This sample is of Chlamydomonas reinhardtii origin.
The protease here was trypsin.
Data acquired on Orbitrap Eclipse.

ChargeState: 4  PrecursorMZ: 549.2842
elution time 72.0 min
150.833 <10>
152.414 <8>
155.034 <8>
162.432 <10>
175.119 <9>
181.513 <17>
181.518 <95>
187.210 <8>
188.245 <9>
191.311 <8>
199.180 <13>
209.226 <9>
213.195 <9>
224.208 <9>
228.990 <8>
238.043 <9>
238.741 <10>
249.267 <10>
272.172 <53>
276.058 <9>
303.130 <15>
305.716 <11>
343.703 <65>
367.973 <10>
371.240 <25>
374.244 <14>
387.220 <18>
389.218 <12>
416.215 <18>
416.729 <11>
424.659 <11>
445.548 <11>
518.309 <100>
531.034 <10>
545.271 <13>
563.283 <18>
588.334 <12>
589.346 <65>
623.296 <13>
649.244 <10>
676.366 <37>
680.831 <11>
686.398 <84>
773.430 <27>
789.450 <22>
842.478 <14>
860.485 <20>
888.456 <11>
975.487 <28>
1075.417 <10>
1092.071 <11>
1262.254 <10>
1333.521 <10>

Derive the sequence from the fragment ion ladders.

The precursor appears at m/z 549.2842 with charge 4+; its neutral mass is 2193.108 Da.

y ladder as read from the C-terminus, with water plus a proton (19.018) as the base:
y1 175.119: +156.101 = R
y2 272.172: +97.053 = P
y3 371.240: +99.068 = V
y4 518.309: +147.069 = F
y5 589.346: +71.037 = A
y6 686.398: +97.052 = P
y7 773.430: +87.032 = S
y8 888.456: +115.026 = D
y9 975.487: +87.031 = S
Last y ion to MH+: 1218.63 = an unread stretch

Reading the b ions from the N-terminus, with a proton (1.007) as the start:
b? 303.130: +302.123 = an unread stretch
b? 416.215: +113.085 = L/I
b? 563.283: +147.068 = F
b? 676.366: +113.083 = L/I
b? 789.450: +113.084 = L/I
b? 860.485: +71.035 = A

Given the precursor mass, the b ion at 860.485 and the y ion at 975.487 break bonds that are 359.15 apart: an unread stretch

Combined: <gap 302.123>LFLLA<gap 359.15>SDSPAFVPR. These steps give only the mass of each gap. Read L as L or I.

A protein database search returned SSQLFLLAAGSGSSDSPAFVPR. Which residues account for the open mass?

302.123: SSQ, 302.123 by calculation
359.15: AGSGS, 359.144 by calculation
The whole peptide comes to 2193.107 Da, against 2193.108 measured.

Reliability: almost certain, 99%
Fragment assignments: 175.12 = y1 | 272.17 = y2 | 371.24 = y3 | 518.31 = y4 | 589.35 = y5 | 686.40 = y6 | 343.70 = y6^2+ | 773.43 = y7 | 387.22 = y7^2+ | 888.46 = y8 | 975.49 = y9 | 303.13 = b3 | 416.22 = b4 | 563.28 = b5 | 676.37 = b6 | 789.45 = b7 | 860.49 = b8 | 623.30 = y13-H2O^2+ | 545.27 = b5-H2O | 842.48 = b8-H2O | 374.24 = int LFL | 389.22 = int QLF